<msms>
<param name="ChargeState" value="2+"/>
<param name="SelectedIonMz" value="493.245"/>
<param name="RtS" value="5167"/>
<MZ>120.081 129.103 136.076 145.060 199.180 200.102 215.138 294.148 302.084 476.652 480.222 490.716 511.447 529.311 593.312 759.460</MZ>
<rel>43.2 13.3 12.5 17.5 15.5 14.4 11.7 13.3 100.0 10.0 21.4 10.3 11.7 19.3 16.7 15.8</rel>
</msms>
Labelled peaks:
120.081  imm. F
129.103  y1-H2O
145.060  b2
294.148  y2
480.222  y3
529.311  y4-CH4SO
593.312  y4
Leading candidate: SGTFLWM[Oxidation]K, near certain, 99%
Mods: oxidation on M7
Calculated mass: 984.4739 Da
Backbone bonds with an ion: 4 of 7
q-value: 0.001
Species: Liquorilactobacillus hordei

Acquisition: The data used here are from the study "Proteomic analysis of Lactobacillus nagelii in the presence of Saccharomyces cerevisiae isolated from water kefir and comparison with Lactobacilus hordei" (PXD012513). Recorded for this sample: organism: Liquorilactobacillus hordei; strain: TMW 1.1822; material: whole culture cells; treatment: none (single culture); time: 10 hour; medium: water kefir medium. The protease here was trypsin. Note that the data were acquired on Q Exactive HF with HCD fragmentation.